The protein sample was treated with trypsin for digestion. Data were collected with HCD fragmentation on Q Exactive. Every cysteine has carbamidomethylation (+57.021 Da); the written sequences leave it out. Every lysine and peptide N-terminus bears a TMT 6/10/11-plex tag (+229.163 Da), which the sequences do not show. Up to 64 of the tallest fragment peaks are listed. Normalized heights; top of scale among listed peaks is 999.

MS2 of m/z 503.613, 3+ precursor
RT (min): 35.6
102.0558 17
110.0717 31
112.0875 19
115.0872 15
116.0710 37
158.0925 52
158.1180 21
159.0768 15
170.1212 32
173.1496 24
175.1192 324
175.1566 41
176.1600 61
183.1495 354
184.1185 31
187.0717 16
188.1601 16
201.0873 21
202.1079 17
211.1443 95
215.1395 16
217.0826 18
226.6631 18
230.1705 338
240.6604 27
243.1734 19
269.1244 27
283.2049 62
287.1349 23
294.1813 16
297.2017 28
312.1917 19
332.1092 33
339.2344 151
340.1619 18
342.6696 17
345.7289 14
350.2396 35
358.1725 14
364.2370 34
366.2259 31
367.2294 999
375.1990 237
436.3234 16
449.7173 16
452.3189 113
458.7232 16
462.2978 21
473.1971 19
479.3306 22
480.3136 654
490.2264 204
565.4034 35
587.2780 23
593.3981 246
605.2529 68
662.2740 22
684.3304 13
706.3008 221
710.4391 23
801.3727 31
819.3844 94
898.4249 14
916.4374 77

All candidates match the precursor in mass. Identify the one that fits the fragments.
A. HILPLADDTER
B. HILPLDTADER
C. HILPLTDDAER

C, peptide HILPLTDDAER.

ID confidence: 0.99
Assignments: 102.0558 -> E immonium, 110.0717 -> H immonium, 112.0875 -> R-NH3 immonium, 158.0925 -> y1-NH3, 159.0768 -> internal DA-CO, 175.1192 -> y1, 183.1495 -> internal LP-CO, 184.1185 -> b1++, 187.0717 -> internal DA, 201.0873 -> internal AE, 211.1443 -> internal LP, 215.1395 -> internal LT, 217.0826 -> internal TD, 230.1705 -> intact tag, 240.6604 -> b2++, 287.1349 -> y2-NH3, 294.1813 -> internal PLT-H2O, 297.2017 -> b3++, 312.1917 -> internal PLT, 332.1092 -> internal TDD, 339.2344 -> a1, 345.7289 -> b4++, 358.1725 -> y3-NH3, 367.2294 -> b1, 375.1990 -> y3, 449.7173 -> y8-H2O++, 452.3189 -> a2, 458.7232 -> y8++, 473.1971 -> y4-NH3, 480.3136 -> b2, 490.2264 -> y4, 565.4034 -> a3, 593.3981 -> b3, 605.2529 -> y5, 706.3008 -> y6, 801.3727 -> y7-H2O, 819.3844 -> y7, 898.4249 -> y8-H2O, 916.4374 -> y8